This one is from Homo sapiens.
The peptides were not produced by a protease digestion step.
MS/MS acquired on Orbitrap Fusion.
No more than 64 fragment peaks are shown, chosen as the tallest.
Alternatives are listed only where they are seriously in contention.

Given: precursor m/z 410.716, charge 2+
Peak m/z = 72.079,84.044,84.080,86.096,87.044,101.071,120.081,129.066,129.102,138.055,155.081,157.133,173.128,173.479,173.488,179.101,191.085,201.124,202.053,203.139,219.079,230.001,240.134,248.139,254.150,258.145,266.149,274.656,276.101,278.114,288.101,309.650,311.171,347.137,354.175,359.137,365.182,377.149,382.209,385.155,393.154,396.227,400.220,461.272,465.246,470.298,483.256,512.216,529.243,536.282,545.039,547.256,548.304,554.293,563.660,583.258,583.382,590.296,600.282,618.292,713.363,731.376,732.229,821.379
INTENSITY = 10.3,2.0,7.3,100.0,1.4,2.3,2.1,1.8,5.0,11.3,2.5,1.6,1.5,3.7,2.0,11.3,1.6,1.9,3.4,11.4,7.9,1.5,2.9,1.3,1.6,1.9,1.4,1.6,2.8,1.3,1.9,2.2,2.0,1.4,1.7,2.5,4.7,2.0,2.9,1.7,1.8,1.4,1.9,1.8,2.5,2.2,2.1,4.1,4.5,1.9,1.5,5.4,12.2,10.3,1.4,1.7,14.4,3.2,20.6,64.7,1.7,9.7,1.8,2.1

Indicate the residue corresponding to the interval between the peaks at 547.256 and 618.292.
Peak-to-peak difference 71.036; matches alanine (A), residue mass 71.037.

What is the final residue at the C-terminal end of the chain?
Alanine, symbol A.

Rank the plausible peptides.
1. AM[Oxidation]ASLGALA, probability 85%
2. MSQSLALA, probability 15%

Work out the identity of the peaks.
imm L/I at 86.096; GA-CO internal at 101.071; GA internal at 129.066; b2-CH4SO at 155.081; SL-CO internal at 173.128; a2 at 191.085; SL internal at 201.124; y2 at 203.139; b2 at 219.079; SLG-H2O internal at 240.134; SLG internal at 258.145; b4-H2O at 359.137; b4 at 377.149; b6-CH4SO at 483.256; b6-H2O at 529.243; b6 at 547.256; b7-CH4SO at 554.293; a7 at 590.296; b7-H2O at 600.282; b7 at 618.292; b8-H2O at 713.363; b8 at 731.376

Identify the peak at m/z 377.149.
mz=377.149; ion=b4; description=the first 4 residues (AMAS), charge 1+